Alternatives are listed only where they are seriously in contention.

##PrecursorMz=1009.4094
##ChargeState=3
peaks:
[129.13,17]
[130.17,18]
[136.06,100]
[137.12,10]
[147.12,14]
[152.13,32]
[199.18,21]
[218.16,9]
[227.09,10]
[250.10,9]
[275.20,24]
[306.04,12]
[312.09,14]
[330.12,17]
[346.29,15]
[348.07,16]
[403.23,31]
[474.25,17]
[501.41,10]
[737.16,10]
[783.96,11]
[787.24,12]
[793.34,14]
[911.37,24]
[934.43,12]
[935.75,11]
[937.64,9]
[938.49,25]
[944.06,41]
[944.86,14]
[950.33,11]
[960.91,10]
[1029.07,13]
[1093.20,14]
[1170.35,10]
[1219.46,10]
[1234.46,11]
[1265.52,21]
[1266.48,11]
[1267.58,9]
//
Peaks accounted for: none made
Candidate: no peptide assigned
Neutral mass: 3025.206 Da

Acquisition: The sample analysed here came from Mus musculus. Instrument of acquisition: Orbitrap Fusion Lumos. Fragment masses are of low resolution, good to about 0.5 m/z.